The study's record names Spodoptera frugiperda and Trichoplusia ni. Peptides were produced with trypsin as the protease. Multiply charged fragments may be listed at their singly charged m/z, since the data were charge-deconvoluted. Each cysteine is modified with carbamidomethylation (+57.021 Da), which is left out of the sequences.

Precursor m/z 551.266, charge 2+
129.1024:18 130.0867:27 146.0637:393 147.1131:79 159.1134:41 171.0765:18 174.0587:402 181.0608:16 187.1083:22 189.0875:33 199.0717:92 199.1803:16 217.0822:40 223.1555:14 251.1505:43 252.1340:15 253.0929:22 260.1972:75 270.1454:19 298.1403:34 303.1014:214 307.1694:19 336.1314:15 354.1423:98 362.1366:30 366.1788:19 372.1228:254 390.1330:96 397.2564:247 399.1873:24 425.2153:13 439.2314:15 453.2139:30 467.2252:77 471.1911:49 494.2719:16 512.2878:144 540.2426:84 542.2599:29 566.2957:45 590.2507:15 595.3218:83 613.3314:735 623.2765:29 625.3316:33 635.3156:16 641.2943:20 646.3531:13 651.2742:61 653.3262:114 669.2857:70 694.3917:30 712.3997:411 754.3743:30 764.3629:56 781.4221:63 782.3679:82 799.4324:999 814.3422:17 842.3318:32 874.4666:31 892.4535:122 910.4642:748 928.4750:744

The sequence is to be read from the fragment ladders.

The neutral mass of the precursor (m/z 551.266, 2+) is 1100.517 Da.

The y ladder begins at 19.018 (water plus a proton) and is read from the C-terminus:
y1 147.1131: +128.0953 = K
y2 260.1972: +113.0841 = L/I
y3 397.2564: +137.0592 = H
y4 512.2878: +115.0314 = D
y5 613.3314: +101.0436 = T
y6 712.3997: +99.0683 = V
y7 799.4324: +87.0327 = S
y8 928.4750: +129.0426 = E
How far from the last y ion to MH+? 173.05 = M with the terminal +42.01

In the b series, reading runs from the N-terminus and begins at a proton (1.007):
b1 174.0587: +173.0514 = M with the terminal +42.01
b2 303.1014: +129.0427 = E
b3 390.1330: +87.0316 = S
b5 590.2507: +200.1177 = possibly L/I + S, or T + V (order not shown)
b7 842.3318: +252.0811 = possibly D + H (order not shown)
Gap from the last b ion to MH+ - H2O: 241.18 = possibly K + L/I (order not shown)

The match is [+42.0106]-MESVTDHLK (calculated mass 1100.517 Da). Telling L from I takes more than these masses.

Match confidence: 0.99
Peak labels: 147.1131 y1 +K; 260.1972 y2 +L; 397.2564 y3 +H; 512.2878 y4 +D; 613.3314 y5 +T; 307.1694 y5(2+); 712.3997 y6 +V; 799.4324 y7 +S; 928.4750 y8 +E; 174.0587 b1 +[+42.0106]-M; 303.1014 b2 +E; 390.1330 b3 +S; 590.2507 b5 +VT; 842.3318 b7 +DH; 129.1024 y1-18; 130.0867 y1-17; 494.2719 y4-18; 595.3218 y5-18; 694.3917 y6-18; 781.4221 y7-18; 910.4642 y8-18; 372.1228 b3-18; 471.1911 b4-18; 146.0637 a1; 362.1366 a3; 814.3422 a7; 542.2599 p-18(2+); 159.1134 int(SV-28); 187.1083 int(SV); 189.0875 int(ES-28); 199.0717 int(ES-18); 217.0822 int(ES); 223.1555 int(HL-28); 251.1505 int(HL); 253.0929 int(DH); 336.1314 int(TDH-18); 354.1423 int(TDH); 366.1788 int(DHL); 467.2252 int(TDHL)